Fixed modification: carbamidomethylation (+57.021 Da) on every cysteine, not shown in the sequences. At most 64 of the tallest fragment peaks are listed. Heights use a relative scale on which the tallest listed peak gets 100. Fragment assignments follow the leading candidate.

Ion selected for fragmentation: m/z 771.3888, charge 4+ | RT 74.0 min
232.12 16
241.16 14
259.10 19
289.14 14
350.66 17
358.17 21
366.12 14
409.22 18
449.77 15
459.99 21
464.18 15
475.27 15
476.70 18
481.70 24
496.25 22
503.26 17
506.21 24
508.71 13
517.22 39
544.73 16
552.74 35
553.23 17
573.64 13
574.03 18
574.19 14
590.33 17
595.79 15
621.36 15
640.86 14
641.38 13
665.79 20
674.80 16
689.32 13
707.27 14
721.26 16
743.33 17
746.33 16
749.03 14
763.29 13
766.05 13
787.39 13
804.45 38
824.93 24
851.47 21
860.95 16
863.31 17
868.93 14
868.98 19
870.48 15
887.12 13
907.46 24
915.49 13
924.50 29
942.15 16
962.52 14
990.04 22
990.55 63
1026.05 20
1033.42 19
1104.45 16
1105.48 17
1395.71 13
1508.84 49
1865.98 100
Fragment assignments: 640.86 [y11^2+]; 1508.84 [y13]; 804.45 [y14^2+]; 868.98 [y15^2+]; 1865.98 [y16]; 990.04 [y17^2+]; 481.70 [b8^2+]; 1033.42 [b9]; 517.22 [b9^2+]; 1104.45 [b10]; 552.74 [b10^2+]; 924.50 [y16-H2O^2+]; 508.71 [b9-NH3^2+]; 232.12 [a2]
Rank 1: VCKENESDAAIEEVLDAHLEELIKEAK
Confidence in the match: fairly confident
Not ruled out: nothing close
Mods: only the fixed ones
Formula: C131H216N34O49S
Precursor error: +2.7 ppm
Matched intensity: 33%
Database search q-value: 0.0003
From protein: Mitochondrial NADH:ubiquinone oxidoreductase 18 kDa subunit (CHLRE_13g568800v5, Q6UKY3)
Position in protein: 98-124
Order not fixed by the main ion series: V1-D8, L15-D16, A17-K27

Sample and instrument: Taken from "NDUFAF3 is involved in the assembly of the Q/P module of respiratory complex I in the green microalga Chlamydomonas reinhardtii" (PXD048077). Sample organism: Chlamydomonas reinhardtii. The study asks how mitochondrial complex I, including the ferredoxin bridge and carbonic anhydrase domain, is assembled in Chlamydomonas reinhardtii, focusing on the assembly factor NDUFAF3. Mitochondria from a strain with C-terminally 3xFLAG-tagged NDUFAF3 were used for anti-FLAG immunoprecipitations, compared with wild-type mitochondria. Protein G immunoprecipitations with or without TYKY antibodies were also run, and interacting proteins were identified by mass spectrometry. Experimental condition: material: purified mitochondria; extract: immunoprecipitation eluate. Digestion was done with trypsin. The spectra were recorded on Q Exactive.